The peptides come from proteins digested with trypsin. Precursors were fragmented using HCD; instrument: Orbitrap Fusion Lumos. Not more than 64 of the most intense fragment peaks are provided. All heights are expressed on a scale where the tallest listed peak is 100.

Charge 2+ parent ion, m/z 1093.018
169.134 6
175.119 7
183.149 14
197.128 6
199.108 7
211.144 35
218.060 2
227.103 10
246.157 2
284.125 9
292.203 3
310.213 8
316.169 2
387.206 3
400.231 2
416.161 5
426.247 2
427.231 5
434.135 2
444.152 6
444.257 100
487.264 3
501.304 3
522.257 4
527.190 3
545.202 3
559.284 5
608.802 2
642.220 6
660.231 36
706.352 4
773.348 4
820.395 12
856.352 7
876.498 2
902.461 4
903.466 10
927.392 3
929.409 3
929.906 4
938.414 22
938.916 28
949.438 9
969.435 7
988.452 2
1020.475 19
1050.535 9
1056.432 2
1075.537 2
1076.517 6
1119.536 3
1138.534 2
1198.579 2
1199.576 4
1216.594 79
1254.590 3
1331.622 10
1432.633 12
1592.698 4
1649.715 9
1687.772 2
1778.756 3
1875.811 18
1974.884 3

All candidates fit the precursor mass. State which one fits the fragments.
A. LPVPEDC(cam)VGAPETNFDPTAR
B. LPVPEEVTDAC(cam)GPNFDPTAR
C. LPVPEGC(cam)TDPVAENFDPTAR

LPVPEGC(cam)TDPVAENFDPTAR, labeled C.

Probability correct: 0.99
Fragment annotation: 175.119 y1, 246.157 y2, 444.257 y4, 559.284 y5, 706.352 y6, 820.395 y7, 949.438 y8, 1020.475 y9, 1119.536 y10, 1216.594 y11, 608.802 y11(2+), 1331.622 y12, 1592.698 y14, 1649.715 y15, 1778.756 y16, 1875.811 y17, 938.414 y17(2+), 1974.884 y18, 211.144 b2, 310.213 b3, 969.435 b9, 426.247 y4-H2O, 427.231 y4-NH3, 1198.579 y11-H2O, 1199.576 y11-NH3, 929.409 y17-H2O(2+), 929.906 y17-NH3(2+), 292.203 b3-H2O, 183.149 a2, 169.134 internal PV-CO, 197.128 internal PV, 199.108 internal PT, 218.060 internal GC(cam), 227.103 internal PE, 284.125 internal PEG, 434.135 internal GC(cam)TD, 444.152 internal PEGC(cam), 545.202 internal PEGC(cam)T, 660.231 internal PEGC(cam)TD, 938.916 y17(2+) M+1